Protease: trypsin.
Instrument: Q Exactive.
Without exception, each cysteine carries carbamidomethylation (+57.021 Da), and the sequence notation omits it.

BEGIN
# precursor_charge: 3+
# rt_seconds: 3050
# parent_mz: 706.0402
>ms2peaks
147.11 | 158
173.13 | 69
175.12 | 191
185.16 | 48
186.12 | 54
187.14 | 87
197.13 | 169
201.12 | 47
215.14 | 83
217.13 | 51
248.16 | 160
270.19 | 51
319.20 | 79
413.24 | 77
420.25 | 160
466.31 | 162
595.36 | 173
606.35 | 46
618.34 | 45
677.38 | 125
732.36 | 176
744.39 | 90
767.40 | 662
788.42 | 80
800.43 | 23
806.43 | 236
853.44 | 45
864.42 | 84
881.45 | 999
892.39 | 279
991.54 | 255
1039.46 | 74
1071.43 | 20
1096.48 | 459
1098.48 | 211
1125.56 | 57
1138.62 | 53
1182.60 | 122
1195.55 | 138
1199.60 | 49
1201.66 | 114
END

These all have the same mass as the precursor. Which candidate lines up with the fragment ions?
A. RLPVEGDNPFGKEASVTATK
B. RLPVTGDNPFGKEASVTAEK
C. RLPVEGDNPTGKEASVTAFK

Result: A, RLPVEGDNPFGKEASVTATK. Matched b and y ions: 17 for A, 4 for B and 8 for C.

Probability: 99%
Peak annotations: 147.11 -> y1; 248.16 -> y2; 319.20 -> y3; 420.25 -> y4; 606.35 -> y6; 677.38 -> y7; 806.43 -> y8; 991.54 -> y10; 1138.62 -> y11; 618.34 -> y12++; 270.19 -> b2; 466.31 -> b4; 595.36 -> b5; 767.40 -> b7; 881.45 -> b8; 1125.56 -> b10; 1182.60 -> b11; 788.42 -> y8-H2O; 175.12 -> b3-H2O++; 864.42 -> b8-NH3; 173.13 -> int(VT-CO); 186.12 -> int(GK); 197.13 -> int(PV); 201.12 -> int(VT)
Likely co-fragmented peptide: ITVGFCSNVQER (2+), giving 215.14 -> b2; 732.36 -> y6; 892.39 -> y7; 1039.46 -> y8; 1096.48 -> y9; 1195.55 -> y10